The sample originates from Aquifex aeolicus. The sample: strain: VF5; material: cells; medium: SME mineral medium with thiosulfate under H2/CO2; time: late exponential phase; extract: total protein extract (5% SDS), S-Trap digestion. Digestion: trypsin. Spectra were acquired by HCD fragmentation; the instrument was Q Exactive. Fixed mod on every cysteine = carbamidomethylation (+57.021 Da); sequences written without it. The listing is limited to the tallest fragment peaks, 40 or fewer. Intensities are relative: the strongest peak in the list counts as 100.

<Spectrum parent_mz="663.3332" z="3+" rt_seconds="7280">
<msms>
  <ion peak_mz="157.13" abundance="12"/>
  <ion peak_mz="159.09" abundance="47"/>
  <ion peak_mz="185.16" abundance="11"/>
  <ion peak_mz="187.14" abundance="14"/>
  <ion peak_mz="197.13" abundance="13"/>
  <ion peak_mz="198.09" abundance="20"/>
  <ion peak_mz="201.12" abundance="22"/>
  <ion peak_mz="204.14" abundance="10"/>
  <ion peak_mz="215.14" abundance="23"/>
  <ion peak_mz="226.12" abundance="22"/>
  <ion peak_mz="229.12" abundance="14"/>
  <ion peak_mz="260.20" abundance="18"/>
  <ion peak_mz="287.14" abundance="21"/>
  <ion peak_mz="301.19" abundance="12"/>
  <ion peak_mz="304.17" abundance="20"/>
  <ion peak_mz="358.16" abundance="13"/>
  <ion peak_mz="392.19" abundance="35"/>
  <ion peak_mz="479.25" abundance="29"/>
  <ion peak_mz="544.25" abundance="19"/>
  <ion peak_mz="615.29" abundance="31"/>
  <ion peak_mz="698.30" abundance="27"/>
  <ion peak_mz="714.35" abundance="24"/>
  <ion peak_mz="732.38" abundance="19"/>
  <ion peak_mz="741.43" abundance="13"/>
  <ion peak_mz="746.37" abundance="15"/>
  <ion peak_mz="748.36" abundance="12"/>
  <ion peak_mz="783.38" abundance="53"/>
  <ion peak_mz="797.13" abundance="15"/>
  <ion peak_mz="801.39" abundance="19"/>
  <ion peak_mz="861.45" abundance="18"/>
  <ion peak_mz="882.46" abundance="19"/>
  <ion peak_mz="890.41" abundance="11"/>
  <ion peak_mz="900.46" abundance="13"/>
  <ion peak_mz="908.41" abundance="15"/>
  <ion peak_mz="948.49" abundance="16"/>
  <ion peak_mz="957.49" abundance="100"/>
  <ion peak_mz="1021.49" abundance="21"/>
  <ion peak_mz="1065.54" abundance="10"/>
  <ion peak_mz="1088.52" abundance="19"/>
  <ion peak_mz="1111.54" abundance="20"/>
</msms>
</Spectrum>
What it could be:
* HTSFAAVSVMPQIDEDIK, probability 0.90
Mods: none
Chemical formula: C87H138N22O29S
Error: +2.9 ppm
Share of listed intensity explained: 57%
Organism: Aquifex aeolicus
Precursor neutral mass: 1986.978 Da
Stretches of unproven order: H1-A5, P11-Q12, I13-D16, I17-K18
Matched peaks:
ion	m/z
y2	260.20
y6	732.38
y8	957.49
y8 2+	479.25
y9	1088.52
b5	544.25
b6	615.29
b7	714.35
b8	801.39
b9	900.46
b8-H2O	783.38
b8-H2O 2+	392.19
b9-H2O	882.46
int. ID-CO	201.12
int. PQ	226.12
int. ID	229.12
int. IDE	358.16
int. PQIDED	698.30